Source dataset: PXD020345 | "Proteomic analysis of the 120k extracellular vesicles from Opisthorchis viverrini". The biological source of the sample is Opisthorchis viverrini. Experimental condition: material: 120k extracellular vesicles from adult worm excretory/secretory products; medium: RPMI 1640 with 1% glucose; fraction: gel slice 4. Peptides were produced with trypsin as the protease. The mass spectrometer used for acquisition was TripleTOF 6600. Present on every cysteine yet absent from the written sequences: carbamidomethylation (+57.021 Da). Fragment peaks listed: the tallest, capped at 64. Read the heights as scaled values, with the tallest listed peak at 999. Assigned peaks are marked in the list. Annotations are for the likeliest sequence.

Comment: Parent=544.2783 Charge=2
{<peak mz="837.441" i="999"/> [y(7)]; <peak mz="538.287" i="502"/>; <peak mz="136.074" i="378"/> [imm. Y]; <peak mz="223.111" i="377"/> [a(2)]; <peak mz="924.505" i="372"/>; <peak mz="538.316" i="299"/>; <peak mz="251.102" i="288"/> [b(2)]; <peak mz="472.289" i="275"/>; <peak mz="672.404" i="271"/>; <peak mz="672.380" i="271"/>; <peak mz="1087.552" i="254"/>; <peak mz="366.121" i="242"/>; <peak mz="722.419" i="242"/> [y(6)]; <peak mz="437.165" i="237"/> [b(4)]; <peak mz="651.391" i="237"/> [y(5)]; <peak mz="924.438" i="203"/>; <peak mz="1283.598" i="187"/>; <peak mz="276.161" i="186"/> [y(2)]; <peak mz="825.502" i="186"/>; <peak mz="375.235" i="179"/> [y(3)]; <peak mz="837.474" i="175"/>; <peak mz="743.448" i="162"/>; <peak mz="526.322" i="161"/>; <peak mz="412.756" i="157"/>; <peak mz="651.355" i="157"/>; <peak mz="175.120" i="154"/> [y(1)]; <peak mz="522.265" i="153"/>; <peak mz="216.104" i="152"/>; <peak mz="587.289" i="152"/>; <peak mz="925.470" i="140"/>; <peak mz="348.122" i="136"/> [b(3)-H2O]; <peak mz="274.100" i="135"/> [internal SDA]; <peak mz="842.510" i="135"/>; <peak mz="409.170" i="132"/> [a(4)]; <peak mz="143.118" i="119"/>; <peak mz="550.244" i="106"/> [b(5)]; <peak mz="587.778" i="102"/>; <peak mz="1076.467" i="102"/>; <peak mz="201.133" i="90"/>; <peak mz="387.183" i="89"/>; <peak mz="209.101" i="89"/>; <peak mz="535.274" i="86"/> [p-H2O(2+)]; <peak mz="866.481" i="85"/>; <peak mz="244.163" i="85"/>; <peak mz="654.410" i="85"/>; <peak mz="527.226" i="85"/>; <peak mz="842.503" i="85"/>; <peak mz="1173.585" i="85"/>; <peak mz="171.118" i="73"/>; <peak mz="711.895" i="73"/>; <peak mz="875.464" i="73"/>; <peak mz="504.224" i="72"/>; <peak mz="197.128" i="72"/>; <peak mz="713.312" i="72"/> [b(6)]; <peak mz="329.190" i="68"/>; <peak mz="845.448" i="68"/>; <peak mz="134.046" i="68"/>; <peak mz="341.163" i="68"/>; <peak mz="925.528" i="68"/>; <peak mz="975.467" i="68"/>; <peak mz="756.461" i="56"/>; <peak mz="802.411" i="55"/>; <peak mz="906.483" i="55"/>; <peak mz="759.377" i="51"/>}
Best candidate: YSDAIYVTR, probable
Mass error: +6.9 ppm
Bonds covered: 7 of 8
Observed mass: 1086.542 Da
Order not shown by the fragments: Y1-S2